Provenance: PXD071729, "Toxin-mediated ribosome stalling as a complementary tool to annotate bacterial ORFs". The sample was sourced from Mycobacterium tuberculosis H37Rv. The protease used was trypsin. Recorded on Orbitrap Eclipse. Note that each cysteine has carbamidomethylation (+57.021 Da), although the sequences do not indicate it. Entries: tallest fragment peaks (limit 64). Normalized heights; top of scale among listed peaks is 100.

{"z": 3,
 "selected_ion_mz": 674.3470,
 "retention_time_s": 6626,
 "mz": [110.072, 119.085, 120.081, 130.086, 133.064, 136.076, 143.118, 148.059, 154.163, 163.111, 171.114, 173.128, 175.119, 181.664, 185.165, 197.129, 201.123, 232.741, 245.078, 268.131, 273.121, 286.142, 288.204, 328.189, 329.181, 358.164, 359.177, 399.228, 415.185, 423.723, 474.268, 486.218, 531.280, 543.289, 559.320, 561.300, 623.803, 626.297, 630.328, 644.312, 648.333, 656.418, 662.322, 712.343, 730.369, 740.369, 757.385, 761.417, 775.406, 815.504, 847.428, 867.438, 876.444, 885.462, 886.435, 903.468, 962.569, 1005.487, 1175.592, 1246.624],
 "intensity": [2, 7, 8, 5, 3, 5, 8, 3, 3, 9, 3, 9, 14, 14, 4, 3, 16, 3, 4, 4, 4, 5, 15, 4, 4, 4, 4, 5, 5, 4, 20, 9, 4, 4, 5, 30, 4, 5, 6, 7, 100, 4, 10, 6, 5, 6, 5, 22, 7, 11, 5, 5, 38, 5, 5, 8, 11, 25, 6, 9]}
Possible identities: {"TTTLNMIAGLEDISSGELR": "99%"}
Modifications: none | Monoisotopic mass: 2020.0147 Da | Precursor mass error: +2.2 ppm | Cleavages seen: 13 of 18 | Protein: Trehalose import ATP-binding protein SugC (sugC, P9WQI3) | Position in protein: 44-62 | Taxon: Mycobacterium tuberculosis
Assignments: GL-CO internal at 143.118 | GL internal at 171.114 | IS-CO internal at 173.128 | y1 at 175.119 | IS internal at 201.123 | ED internal at 245.078 | b3-H2O at 286.142 | y2 at 288.204 | TLN internal at 329.181 | LED internal at 358.164 | LNM internal at 359.177 | b4-H2O at 399.228 | GLED internal at 415.185 | y4 at 474.268 | b5 at 531.280 | y5-H2O at 543.289 | y5 at 561.300 | y6-H2O at 630.328 | b6-H2O at 644.312 | y6 at 648.333 | b6 at 662.322 | y7 at 761.417 | b7 at 775.406 | y8 at 876.444 | b9-NH3 at 886.435 | b9 at 903.468 | y9 at 1005.487 | y11 at 1175.592 | y12 at 1246.624